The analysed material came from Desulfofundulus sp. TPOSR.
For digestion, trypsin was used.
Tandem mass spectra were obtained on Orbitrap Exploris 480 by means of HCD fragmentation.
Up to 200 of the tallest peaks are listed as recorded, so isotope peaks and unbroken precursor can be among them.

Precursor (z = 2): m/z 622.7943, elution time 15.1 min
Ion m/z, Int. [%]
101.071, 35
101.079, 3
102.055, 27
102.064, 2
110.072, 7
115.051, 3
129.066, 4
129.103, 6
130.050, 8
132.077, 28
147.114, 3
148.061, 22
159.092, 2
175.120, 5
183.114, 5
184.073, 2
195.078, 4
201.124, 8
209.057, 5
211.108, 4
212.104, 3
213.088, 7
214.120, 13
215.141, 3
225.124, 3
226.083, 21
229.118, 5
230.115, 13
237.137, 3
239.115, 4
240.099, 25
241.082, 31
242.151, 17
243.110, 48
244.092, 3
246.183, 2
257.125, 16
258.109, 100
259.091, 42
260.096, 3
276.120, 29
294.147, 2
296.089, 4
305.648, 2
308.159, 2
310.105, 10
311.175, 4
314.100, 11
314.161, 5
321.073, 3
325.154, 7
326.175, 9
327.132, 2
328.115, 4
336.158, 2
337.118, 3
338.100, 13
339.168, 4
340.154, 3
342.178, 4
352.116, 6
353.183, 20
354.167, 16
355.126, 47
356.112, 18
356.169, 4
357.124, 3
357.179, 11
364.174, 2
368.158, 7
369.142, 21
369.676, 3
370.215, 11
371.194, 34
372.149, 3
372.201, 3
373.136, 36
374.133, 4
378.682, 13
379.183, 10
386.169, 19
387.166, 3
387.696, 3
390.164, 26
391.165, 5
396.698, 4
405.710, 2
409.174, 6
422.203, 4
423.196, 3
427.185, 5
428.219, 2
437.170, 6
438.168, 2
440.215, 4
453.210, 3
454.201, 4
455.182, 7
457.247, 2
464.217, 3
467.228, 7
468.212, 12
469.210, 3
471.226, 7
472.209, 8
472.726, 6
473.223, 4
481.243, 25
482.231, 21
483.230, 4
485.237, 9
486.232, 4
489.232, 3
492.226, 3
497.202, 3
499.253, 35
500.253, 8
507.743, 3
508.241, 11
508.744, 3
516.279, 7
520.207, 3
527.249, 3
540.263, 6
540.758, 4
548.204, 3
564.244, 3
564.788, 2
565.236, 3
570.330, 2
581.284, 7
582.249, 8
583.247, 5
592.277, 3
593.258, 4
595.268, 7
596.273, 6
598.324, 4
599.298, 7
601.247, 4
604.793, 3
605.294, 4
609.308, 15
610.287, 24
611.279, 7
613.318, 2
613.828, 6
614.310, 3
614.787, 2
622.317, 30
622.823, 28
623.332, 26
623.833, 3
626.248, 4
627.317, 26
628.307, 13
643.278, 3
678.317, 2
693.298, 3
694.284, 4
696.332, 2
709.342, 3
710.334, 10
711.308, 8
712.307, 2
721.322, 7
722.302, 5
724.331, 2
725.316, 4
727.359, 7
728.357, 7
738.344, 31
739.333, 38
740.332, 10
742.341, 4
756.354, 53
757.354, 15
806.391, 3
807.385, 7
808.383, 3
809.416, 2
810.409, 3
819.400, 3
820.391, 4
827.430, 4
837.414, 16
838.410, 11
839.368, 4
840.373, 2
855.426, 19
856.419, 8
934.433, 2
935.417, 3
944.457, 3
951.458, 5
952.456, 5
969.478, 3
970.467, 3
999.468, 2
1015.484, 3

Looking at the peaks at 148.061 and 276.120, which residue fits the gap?
The step is 128.059; glutamine (Q) has residue mass 128.059 and matches it.

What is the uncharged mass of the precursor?
In daltons, 1243.574, from (m/z − 1.00728) × 2.

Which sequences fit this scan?
QEIQQEVNQE
ID confidence: secure, 99%

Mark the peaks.
148.061 [y(1)+], 276.120 [y(2)+], 390.164 [y(3)+], 489.232 [y(4)+], 258.109 [b(2)+], 371.194 [b(3)+], 499.253 [b(4)+], 627.317 [b(5)+], 756.354 [b(6)+], 855.426 [b(7)+], 130.050 [y(1)-H2O+], 259.091 [y(2)-NH3+], 372.149 [y(3)-H2O+], 373.136 [y(3)-NH3+], 471.226 [y(4)-H2O+], 472.209 [y(4)-NH3+], 601.247 [y(5)-NH3+], 240.099 [b(2)-H2O+], 241.082 [b(2)-NH3+], 353.183 [b(3)-H2O+], 354.167 [b(3)-NH3+], 481.243 [b(4)-H2O+], 482.231 [b(4)-NH3+], 609.308 [b(5)-H2O+], 610.287 [b(5)-NH3+], 738.344 [b(6)-H2O+], 739.333 [b(6)-NH3+], 837.414 [b(7)-H2O+], 951.458 [b(8)-H2O+], 101.071 [a(1)+], 230.115 [a(2)+], 728.357 [a(6)+], 827.430 [a(7)+], 201.124 [int EV-CO], 211.108 [int EV-H2O], 214.120 [int VN], 229.118 [int EV], 242.151 [int IQ], 243.110 [int NQ], 257.125 [int QQ], 339.168 [int QEV-H2O], 342.178 [int VNQ], 357.179 [int QEV], 368.158 [int QQE-H2O], 386.169 [int QQE], 485.237 [int QQEV], 102.055 [immonium E], 260.096 [y(2)-NH3+ iso1], 372.201 [b(3)+ iso1], 391.165 [y(3)+ iso1], 483.230 [b(4)-NH3+ iso1], 500.253 [b(4)+ iso1], 740.332 [b(6)-NH3+ iso1], 757.354 [b(6)+ iso1], 952.456 [b(8)-H2O+ iso1]